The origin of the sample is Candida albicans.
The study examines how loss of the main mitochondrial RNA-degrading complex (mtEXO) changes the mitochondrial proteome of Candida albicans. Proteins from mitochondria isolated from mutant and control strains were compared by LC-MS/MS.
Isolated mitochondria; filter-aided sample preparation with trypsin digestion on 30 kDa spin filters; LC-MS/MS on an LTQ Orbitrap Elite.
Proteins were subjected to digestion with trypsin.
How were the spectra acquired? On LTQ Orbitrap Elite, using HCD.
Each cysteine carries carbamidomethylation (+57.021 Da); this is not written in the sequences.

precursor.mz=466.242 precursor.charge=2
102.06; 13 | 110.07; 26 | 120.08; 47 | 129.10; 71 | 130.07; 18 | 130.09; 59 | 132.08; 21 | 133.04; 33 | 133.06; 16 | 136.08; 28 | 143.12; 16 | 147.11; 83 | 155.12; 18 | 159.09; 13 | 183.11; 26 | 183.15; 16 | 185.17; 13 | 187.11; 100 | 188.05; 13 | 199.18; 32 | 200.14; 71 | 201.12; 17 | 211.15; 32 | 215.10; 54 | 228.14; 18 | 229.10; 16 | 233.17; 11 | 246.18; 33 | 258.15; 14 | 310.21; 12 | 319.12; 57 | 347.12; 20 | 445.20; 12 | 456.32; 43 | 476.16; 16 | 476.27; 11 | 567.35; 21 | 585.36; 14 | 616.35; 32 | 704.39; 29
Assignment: CWEPLVK (confidence 99%)
Chemical formula: C43H66N10O11S | Intensity explained: 41% | Backbone bonds with an ion: 4 of 6 | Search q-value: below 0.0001 | Residues whose order the peaks leave open: C1-W2, P4-L5
Ion assignments:
147.11 → y1
129.10 → y1-H2O
130.09 → y1-NH3
319.12 → a2
456.32 → y4
133.04 → a1
246.18 → y2
567.35 → y5-H2O
347.12 → b2
476.16 → b3
585.36 → y5
102.06 → Imm-E
159.09 → Imm-W
310.21 → int PLV